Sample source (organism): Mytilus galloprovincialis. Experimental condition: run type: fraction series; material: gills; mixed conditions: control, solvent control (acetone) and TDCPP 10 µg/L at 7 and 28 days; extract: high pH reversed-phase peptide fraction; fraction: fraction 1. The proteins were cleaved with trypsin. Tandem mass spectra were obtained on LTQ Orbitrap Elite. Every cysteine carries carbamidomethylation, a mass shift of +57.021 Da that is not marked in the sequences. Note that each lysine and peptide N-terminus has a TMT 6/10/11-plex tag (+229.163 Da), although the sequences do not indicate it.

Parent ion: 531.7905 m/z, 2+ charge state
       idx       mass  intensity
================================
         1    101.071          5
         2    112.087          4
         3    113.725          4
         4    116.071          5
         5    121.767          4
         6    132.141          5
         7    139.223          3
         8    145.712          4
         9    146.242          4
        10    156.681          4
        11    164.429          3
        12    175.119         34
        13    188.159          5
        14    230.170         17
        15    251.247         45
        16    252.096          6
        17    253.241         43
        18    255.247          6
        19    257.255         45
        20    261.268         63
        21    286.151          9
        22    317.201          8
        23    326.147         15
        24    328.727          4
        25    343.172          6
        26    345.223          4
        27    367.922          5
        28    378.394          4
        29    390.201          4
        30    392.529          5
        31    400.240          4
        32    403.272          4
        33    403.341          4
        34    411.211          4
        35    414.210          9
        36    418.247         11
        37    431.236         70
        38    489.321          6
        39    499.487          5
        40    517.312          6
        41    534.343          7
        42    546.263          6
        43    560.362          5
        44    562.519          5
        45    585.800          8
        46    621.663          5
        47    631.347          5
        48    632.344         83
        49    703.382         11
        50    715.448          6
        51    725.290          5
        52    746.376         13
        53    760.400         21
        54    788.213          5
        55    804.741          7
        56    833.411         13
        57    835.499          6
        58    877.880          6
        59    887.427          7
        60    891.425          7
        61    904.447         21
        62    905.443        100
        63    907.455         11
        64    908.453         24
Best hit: STVDAGQR (99%)
Formula: C40[13C]4H76N13[15N]O16
Monoisotopic mass: 1061.5668 Da
Mass error: -0.4 ppm
Backbone bonds with an ion: 7 of 7
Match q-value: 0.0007
Protein: Spectrin alpha (MGAL_10B045158, A0A8B6D810)
Taxon: Mytilus galloprovincialis
Observed mass: 1061.566 Da
Stretches of unproven order: none
Matched peaks: 175.12 (y1), 431.24 (y4), 546.26 (y5), 746.38 (y7), 317.20 (b1), 418.25 (b2), 517.31 (b3), 632.34 (b4), 703.38 (b5), 760.40 (b6), 286.15 (y2-NH3), 343.17 (y3-NH3), 414.21 (y4-NH3), 400.24 (b2-H2O), 489.32 (a3), 101.07 (imm Q), 112.09 (imm R-NH3), 230.17 (cleaved tag)